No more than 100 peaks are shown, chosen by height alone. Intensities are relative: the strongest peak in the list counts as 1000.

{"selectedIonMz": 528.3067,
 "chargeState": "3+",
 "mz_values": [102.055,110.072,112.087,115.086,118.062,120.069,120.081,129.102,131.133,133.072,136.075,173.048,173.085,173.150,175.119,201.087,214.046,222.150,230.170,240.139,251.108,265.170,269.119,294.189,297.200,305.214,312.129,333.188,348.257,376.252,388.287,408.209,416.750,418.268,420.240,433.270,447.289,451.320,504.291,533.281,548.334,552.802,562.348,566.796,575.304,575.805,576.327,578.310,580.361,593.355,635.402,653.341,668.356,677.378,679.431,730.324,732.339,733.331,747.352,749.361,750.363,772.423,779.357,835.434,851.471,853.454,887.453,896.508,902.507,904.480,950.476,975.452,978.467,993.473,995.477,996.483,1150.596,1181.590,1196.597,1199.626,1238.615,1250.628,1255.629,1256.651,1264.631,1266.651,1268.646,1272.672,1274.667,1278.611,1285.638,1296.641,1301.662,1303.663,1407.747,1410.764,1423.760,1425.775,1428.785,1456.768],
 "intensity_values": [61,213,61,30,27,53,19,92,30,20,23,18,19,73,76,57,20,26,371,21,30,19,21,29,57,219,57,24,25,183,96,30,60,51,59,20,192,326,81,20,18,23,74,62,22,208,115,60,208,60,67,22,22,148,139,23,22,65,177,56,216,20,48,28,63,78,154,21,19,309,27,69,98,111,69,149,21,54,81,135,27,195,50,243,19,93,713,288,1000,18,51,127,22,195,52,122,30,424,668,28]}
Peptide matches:
1. [+304.2071]-AAERGDVEK[+304.2071] (99%)
Modified residues: a TMTpro tag on the N-terminus and a TMTpro tag on K9
Formula: C55[13C]14H117N15[15N]4O22
Calculated mass: 1581.8972 Da
Bonds covered: 7 of 8
Source protein: Uveal autoantigen with coiled-coil domains and ankyrin repeats (UACA, Q9BZF9)
Protein positions: 41-49
Species: Homo sapiens
Annotated peaks:
ion	m/z
imm. E	102.06
imm. R-NH3	112.09
reporter ion	131.13
whole tag	305.21
a1	348.26
b1	376.25
b2	447.29
y1	451.32
y6²⁺	504.29
a3	548.33
y2-H2O	562.35
b8²⁺	566.80
b3	576.33
y2	580.36
y3	679.43
b5-NH3	772.42
y5	851.47
b6-NH3	887.45
b6	904.48

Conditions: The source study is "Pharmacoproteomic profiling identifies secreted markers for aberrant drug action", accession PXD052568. Species: Homo sapiens. Secretome or cell samples prepared by SP3 with trypsin/LysC digestion, TMT or TMTpro labelling, and high-pH reversed-phase fractionation. Nano-LC C18 (50 cm) separation, data-dependent HCD on Q Exactive or Orbitrap Fusion Lumos. The sample: strain: HepaRG. Enzymatic digestion was performed using trypsin.